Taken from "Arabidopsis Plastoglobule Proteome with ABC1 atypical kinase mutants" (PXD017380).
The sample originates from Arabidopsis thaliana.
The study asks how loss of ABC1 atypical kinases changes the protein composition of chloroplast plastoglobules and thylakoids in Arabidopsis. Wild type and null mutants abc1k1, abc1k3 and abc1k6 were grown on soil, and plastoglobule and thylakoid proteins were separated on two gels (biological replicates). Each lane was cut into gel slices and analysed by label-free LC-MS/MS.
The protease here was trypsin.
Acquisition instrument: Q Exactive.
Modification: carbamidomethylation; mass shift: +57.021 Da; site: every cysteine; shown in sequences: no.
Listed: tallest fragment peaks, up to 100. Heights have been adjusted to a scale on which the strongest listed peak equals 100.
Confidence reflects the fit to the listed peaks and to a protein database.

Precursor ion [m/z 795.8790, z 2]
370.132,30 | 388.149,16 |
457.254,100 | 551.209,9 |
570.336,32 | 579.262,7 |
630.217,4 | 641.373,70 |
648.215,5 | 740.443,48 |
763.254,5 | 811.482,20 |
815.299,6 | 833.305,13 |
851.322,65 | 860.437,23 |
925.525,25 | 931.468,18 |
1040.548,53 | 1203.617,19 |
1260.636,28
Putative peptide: GGS[Formyl]TGYDNAVALPAGGR (doubtful) / [Formyl]-GGSTGYDNAVALPAGGR (doubtful) / GGST[Formyl]GYDNAVALPAGGR (doubtful)
Neutral mass: 1589.743 Da
Ion assignments under the best match:
457.254,y5
641.373,y7
851.322,b9
1040.548,y11
740.443,y8
570.336,y6
370.132,b5-H2O
1260.636,y13
925.525,y10
811.482,y9
1203.617,y12
388.149,b5
833.305,b9-H2O
551.209,b6
763.254,b8-NH3